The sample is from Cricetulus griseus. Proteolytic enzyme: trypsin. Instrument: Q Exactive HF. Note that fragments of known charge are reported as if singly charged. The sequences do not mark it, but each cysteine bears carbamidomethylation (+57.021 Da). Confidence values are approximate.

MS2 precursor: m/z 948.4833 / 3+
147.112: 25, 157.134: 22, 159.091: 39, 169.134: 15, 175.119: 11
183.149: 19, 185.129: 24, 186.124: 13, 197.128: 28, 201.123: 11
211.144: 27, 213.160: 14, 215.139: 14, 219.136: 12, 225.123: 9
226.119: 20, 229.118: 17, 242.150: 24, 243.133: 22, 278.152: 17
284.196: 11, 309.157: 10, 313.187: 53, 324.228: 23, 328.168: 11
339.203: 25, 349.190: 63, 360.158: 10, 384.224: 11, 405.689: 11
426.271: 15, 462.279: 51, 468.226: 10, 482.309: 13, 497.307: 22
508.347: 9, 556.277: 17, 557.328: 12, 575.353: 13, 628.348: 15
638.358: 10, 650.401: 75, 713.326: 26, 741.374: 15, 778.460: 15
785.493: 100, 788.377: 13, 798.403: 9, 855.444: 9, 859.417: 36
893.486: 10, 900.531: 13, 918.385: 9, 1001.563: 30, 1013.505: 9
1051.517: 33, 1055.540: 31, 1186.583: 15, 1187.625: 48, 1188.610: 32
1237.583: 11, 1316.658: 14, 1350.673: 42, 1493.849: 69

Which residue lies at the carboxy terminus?
Lysine (K).

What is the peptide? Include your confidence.
ALQIAMCAPVMVELEGETDPLLIAMK
Probability correct: 0.99

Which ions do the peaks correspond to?
147.112 → y1+
157.134 → a2+
169.134 → int PV-CO
183.149 → int PL-CO
185.129 → b2+
197.128 → int PV
201.123 → int VE-CO
211.144 → int PL
215.139 → int EL-CO
225.123 → int EL-H2O
229.118 → int VE
242.150 → int LQ
243.133 → int EL
278.152 → y2+
313.187 → b3+
324.228 → int PLL
328.168 → int PVM
349.190 → y3+
360.158 → int MVE
426.271 → b4+
462.279 → y4+
497.307 → b5+
508.347 → int PLLIA
556.277 → int PVMVE
575.353 → y5+
628.348 → b6+
785.493 → y7+
788.377 → b7+
859.417 → b8+
900.531 → y8+
1001.563 → y9+
1055.540 → b10+
1186.583 → b11+
1187.625 → y11+
1316.658 → y12+

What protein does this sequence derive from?
DNA-directed RNA polymerases I, II, and III subunit RPABC2 (POLR2F, P61217), residues 70 to 95 (shared; other genes: 1).

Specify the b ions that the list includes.
b2, b3, b4, b5, b6, b7, b8, b10 and b11.

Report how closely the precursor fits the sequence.
m/z calculated: 948.4857. Resulting error: -2.5 ppm.